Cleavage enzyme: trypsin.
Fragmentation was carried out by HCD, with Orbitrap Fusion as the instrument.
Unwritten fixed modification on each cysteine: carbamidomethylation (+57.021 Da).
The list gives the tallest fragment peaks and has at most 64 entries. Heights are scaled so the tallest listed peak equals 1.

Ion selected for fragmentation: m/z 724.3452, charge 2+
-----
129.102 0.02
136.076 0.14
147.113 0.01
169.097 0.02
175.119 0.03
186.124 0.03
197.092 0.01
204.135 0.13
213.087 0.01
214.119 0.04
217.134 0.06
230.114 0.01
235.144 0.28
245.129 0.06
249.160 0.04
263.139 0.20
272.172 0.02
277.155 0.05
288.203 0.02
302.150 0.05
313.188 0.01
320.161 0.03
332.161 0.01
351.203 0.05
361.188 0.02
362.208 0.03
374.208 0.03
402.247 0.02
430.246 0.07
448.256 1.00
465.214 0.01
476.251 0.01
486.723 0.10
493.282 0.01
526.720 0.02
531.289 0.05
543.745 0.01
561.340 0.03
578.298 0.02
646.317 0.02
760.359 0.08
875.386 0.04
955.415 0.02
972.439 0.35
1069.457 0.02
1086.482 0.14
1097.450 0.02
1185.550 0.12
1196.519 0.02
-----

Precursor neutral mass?
From (m/z − 1.00728) × 2 we get 1446.676 Da.

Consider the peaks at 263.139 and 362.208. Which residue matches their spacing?
Peak-to-peak difference 99.069; matches valine (V), residue mass 99.068.

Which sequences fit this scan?
YVVNPDNDENLR
Confidence: 0.99

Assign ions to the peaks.
a4 (448.256), y8 (972.439), a2 (235.144), b2 (263.139), immonium Y (136.076), y9 (1086.482), y10 (1185.550), y8(2+) (486.723), y6 (760.359), b2-H2O (245.129), y4 (531.289), y7 (875.386), internal VN (214.119), y1 (175.119), internal VN-CO (186.124), b3 (362.208), y9-NH3 (1069.457), y3 (402.247), y8-NH3 (955.415), y2 (288.203), y5 (646.317), b4 (476.251), y9(2+) (543.745), internal PD (213.087), internal VVN (313.188)

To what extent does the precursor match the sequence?
That is an error of +1.3 ppm, since the calculated m/z is 724.3442.

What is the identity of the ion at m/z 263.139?
Identity of m/z 263.139: b2 - the first 2 residues (YV), charge 1+.